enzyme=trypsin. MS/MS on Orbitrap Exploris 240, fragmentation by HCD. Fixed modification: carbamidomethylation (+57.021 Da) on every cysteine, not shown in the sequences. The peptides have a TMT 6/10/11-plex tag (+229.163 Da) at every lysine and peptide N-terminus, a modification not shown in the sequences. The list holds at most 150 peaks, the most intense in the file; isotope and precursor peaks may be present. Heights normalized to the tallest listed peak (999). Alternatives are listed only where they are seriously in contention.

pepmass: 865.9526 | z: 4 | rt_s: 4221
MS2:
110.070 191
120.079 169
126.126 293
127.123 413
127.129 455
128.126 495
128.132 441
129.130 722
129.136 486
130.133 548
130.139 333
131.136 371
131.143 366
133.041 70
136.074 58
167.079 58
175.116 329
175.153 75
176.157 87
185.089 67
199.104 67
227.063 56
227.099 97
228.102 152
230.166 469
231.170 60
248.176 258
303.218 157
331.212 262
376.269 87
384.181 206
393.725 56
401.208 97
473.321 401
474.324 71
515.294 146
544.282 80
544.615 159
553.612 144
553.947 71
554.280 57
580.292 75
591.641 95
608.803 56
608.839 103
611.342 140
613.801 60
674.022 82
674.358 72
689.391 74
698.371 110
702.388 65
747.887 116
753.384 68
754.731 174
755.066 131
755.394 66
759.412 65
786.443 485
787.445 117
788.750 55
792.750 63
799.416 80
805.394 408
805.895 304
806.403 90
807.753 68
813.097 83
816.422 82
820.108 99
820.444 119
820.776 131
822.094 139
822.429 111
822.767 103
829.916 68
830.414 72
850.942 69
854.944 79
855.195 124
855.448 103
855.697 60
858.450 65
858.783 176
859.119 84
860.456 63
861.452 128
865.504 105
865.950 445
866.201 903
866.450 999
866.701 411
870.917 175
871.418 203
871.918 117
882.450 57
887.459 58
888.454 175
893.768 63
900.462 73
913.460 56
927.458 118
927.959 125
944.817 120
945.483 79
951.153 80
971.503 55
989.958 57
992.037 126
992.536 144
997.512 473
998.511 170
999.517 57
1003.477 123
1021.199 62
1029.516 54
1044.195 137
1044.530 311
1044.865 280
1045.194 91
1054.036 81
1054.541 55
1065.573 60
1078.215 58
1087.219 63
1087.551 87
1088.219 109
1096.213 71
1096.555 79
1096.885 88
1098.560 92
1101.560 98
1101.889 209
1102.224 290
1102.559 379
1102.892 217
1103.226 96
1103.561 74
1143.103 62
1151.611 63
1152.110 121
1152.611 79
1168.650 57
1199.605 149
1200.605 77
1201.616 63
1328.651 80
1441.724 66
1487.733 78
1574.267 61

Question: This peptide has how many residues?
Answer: The peptide has 27 residues.

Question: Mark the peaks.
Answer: 120.079: immonium F; 126.126: tag reporter; 127.123: tag reporter; 127.129: tag reporter; 128.126: tag reporter; 128.132: tag reporter; 129.130: tag reporter; 129.136: tag reporter; 130.133: tag reporter; 130.139: tag reporter; 131.136: tag reporter; 131.143: tag reporter; 175.116: y1; 230.166: cleaved tag; 231.170: cleaved tag+i; 303.218: a1; 331.212: b1; 384.181: y3-17; 401.208: y3; 515.294: b3; 580.292: b8(2+); 611.342: y5; 674.022: b14(3+); 674.358: b14(3+)+i; 698.371: y6; 754.731: b16(3+); 755.066: b16(3+)+i; 755.394: b16(3+)+2i; 759.412: b5; 799.416: y7; 820.108: y20(3+); 820.444: y20(3+)+i; 820.776: y20(3+)+2i; 822.094: b18(3+); 822.429: b18(3+)+i; 822.767: b18(3+)+2i; 858.450: y21(3+); 858.783: y21(3+)+i; 859.119: y21(3+)+2i; 860.456: a6; 861.452: precursor-18(4+); 865.950: precursor(4+); 866.201: precursor(4+)+i; 866.450: precursor(4+)+2i; 866.701: precursor(4+)+3i; 882.450: y8-18; 888.454: b6; 900.462: y8; 992.037: y16(2+); 992.536: y16(2+)+i; 997.512: y9; 998.511: y9+i; 999.517: y9+2i; 1003.477: b7; 1044.195: y26(3+); 1044.530: y26(3+)+i; 1044.865: y26(3+)+2i; 1045.194: y26(3+)+3i; 1065.573: y17(2+); 1098.560: y10; 1143.103: y19-17(2+); 1151.611: y19(2+); 1152.110: y19(2+)+i; 1152.611: y19(2+)+2i; 1199.605: y11; 1200.605: y11+i; 1201.616: y11+2i; 1328.651: y12; 1441.724: y13

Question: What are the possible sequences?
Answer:
* TPSPFEDRTAFPSKLETTPTTSPLPER | 99%

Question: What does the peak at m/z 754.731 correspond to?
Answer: Assignment for m/z 754.731: b16(3+), i.e. the first 16 residues (TPSPFEDRTAFPSKLE), charge 3+.

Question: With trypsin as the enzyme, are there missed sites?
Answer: 2 missed: after R8 and K14.

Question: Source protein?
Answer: Leucine-rich repeat-containing protein 7 (Lrrc7, Q80TE7), residues 848 to 874.